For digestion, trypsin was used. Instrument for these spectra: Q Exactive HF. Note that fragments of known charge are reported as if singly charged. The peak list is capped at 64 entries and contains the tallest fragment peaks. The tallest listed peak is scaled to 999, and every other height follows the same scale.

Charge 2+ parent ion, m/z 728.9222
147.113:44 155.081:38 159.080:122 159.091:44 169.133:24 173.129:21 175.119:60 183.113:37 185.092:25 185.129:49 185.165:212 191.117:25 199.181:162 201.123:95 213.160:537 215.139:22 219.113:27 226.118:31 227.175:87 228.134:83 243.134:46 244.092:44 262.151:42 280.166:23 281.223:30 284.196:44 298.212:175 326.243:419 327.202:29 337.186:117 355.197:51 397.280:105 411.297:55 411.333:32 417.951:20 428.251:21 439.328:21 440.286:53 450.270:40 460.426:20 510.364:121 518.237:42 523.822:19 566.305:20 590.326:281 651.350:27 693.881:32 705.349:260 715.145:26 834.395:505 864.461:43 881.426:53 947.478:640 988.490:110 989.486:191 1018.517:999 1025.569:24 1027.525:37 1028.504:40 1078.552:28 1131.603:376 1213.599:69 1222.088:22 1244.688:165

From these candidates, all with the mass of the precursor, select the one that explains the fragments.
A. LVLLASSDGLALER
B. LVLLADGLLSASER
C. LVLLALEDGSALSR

Selected: C, LVLLALEDGSALSR. Count the b and y ions that match: 10 for A, 10 for B and 14 for C.

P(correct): 99%
Fragment matches: 175.119 (y1 +R); 262.151 (y2 +S); 590.326 (y6); 705.349 (y7 +D); 834.395 (y8 +E); 947.478 (y9 +L); 1018.517 (y10 +A); 1131.603 (y11 +L); 566.305 (y11^2); 1244.688 (y12 +L); 213.160 (b2 +LV); 326.243 (b3 +L); 439.328 (b4 +L); 510.364 (b5 +A); 185.165 (a2); 411.333 (a4); 173.129 (int LS-CO); 183.113 (int LS-H2O); 185.129 (int LA); 199.181 (int LL-CO); 201.123 (int LS); 215.139 (int LE-CO); 227.175 (int LL); 243.134 (int LE); 298.212 (int LLA); 397.280 (int VLLA); 411.297 (int LLAL)